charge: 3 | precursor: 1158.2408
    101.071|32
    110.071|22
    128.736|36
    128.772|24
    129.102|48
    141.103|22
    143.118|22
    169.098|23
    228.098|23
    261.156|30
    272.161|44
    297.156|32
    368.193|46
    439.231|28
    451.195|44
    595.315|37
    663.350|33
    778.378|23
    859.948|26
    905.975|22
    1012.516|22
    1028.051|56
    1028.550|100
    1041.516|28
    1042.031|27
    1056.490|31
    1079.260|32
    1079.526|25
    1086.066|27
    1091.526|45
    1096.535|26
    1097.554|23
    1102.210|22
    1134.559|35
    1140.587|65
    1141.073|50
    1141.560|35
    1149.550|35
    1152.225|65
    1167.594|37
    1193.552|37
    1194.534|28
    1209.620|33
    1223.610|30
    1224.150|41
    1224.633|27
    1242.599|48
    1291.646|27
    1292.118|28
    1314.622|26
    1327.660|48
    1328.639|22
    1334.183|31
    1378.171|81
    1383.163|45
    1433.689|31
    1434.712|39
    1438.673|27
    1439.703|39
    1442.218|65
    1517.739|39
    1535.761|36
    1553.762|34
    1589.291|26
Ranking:
- APQAAGVIHTDFERGFIAAEVVHYDDLVSCGGK	90%
PTMs: none | Monoisotopic mass: 3471.6881 Da | Precursor mass error: +3.6 ppm | Matched intensity: 35% | Backbone bonds with an ion: 15 of 32 | From protein: Ribosome-binding ATPase YchF (ychF, B2UNH1) | Position in protein: 311-343
Assigned peaks: 261.156 is y3; 451.195 is y5; 663.350 is y7; 778.378 is y8; 1314.622 is y24^2+; 1383.163 is y25^2+; 1439.703 is y26^2+; 1517.739 is y28^2+; 1102.210 is y31^3+; 1134.559 is y32^3+; 169.098 is b2; 297.156 is b3; 368.193 is b4; 439.231 is b5; 595.315 is b7; 905.975 is b17^2+; 1041.516 is b20^2+; 1140.587 is b22^2+; 129.102 is y1-18; 141.103 is a2; 1152.225 is precursor-18^3+; 101.071 is imm(Q); 110.071 is imm(H)

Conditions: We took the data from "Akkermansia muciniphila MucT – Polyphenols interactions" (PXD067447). Organism of origin: Akkermansia muciniphila ATCC BAA-835. The sample: strain: MucT (ATCC BAA-835); material: cells; medium: basal medium; treatment: vehicle control; time: 12 h. The digesting enzyme was trypsin. Mass spectrometer: Orbitrap Exploris 480. Fragmentation method: HCD.